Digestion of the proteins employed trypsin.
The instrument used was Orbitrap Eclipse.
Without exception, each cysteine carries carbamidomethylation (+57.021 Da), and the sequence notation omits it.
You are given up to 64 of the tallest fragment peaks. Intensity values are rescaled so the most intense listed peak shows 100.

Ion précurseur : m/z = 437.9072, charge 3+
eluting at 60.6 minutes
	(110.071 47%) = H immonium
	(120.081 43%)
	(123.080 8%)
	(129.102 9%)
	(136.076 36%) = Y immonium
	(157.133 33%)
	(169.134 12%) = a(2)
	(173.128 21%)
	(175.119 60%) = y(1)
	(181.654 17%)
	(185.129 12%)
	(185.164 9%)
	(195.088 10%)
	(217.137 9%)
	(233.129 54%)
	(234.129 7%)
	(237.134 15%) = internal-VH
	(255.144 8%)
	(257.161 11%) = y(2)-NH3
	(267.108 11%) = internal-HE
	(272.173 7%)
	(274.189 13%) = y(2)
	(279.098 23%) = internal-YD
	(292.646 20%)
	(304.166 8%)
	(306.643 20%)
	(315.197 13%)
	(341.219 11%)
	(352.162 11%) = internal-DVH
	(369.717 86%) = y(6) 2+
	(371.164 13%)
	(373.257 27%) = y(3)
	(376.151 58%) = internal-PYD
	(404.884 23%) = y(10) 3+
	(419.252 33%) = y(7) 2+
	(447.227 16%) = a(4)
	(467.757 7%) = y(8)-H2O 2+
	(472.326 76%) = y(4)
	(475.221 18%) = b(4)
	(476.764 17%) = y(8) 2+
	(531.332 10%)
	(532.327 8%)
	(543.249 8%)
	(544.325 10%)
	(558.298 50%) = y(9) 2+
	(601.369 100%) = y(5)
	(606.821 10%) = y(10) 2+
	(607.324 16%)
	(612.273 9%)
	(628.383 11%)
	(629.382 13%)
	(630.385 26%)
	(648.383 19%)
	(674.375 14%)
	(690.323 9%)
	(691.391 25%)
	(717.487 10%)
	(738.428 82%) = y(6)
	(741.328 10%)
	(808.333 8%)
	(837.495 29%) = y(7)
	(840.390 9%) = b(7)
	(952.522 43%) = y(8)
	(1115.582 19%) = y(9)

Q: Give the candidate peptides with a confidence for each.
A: {"VPYDVHEVVVR": "secure"}